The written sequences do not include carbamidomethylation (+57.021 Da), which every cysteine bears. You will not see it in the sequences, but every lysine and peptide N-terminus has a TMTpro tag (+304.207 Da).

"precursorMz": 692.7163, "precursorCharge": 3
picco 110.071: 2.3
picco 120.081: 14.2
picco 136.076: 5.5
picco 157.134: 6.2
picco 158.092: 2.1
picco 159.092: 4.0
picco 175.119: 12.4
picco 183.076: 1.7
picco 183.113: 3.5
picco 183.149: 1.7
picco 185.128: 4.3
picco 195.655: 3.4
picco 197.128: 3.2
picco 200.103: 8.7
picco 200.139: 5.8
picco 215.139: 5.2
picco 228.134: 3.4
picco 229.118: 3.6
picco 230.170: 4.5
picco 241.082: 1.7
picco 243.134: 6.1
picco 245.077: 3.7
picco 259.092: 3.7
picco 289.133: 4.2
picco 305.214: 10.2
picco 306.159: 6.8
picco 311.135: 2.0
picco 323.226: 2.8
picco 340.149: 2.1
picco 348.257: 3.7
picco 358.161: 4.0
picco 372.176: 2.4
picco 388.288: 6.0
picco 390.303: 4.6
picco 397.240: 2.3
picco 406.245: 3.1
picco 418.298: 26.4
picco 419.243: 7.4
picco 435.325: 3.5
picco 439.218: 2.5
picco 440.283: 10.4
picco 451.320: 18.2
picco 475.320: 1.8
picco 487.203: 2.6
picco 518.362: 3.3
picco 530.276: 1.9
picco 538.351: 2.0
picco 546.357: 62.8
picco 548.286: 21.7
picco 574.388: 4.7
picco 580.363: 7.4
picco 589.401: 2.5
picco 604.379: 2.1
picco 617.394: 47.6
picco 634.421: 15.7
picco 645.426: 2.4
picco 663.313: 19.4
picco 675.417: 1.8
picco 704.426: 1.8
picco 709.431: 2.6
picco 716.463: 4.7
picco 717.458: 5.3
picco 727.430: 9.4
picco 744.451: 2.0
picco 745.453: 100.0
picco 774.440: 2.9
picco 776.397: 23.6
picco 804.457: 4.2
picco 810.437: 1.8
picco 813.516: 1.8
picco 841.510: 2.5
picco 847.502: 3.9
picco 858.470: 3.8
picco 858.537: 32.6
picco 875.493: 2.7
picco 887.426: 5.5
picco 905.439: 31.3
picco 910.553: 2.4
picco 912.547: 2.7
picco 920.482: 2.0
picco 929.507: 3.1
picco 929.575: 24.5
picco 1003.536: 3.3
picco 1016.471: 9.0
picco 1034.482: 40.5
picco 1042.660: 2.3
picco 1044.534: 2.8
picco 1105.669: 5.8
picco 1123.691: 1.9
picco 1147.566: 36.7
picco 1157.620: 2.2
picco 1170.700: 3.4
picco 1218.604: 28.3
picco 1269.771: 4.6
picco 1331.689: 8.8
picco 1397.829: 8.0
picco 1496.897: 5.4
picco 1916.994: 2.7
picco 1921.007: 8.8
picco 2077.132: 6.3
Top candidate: IQAQLALEELDEIMR
Match probability: 99%
Alternative assignments: nothing close
Chemical formula: C84[13C]7H155N21[15N]2O29S
Precursor mass error: +0.6 ppm
Intensity explained: 72%
Backbone bonds with an ion: 14 of 14
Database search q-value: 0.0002
From protein: Transport and golgi organization 6 homolog (Tango6, A0ABK0L9E8)
Position in protein: 1053-1067
Residues the ladder does not order: none
Peak identities: 175.119 -> y1, 306.159 -> y2, 419.243 -> y3, 548.286 -> y4, 663.313 -> y5, 776.397 -> y6, 905.439 -> y7, 1034.482 -> y8, 1147.566 -> y9, 1218.604 -> y10, 1331.689 -> y11, 418.298 -> b1, 546.357 -> b2, 617.394 -> b3, 745.453 -> b4, 858.537 -> b5, 929.575 -> b6, 1042.660 -> b7, 158.092 -> y1-NH3, 289.133 -> y2-NH3, 530.276 -> y4-H2O, 887.426 -> y7-H2O, 1016.471 -> y8-H2O, 841.510 -> b5-NH3, 912.547 -> b6-NH3, 390.303 -> a1, 518.362 -> a2, 589.401 -> a3, 717.458 -> a4, 157.134 -> int(LA-CO), 185.128 -> int(LA), 200.103 -> int(QA), 215.139 -> int(LE-CO), 229.118 -> int(LD), 241.082 -> int(EE-H2O), 243.134 -> int(LE), 245.077 -> int(DE), 259.092 -> int(EE), 340.149 -> int(ELD-H2O), 358.161 -> int(ELD), 372.176 -> int(LEE), 487.203 -> int(EELD), 305.214 -> whole tag

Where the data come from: This sample is of Rattus norvegicus origin. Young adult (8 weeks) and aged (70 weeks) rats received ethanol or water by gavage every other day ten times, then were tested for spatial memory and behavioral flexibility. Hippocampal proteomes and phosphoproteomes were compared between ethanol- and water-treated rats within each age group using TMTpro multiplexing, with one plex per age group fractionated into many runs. Hippocampus homogenized in 8 M urea/HEPES by sonication, reduced with TCEP, alkylated with iodoacetamide, trypsin digested; TMTpro labelled, fractionated, phosphopeptides enriched for phospho runs; analysed on Q Exactive HF. Sample conditions: material: hippocampus; time: young adult (8 weeks old at start); tmt mix: ethanol gavage and water gavage rats; fraction: 22. Peptides were produced with trypsin as the protease. Spectra were acquired on Q Exactive HF.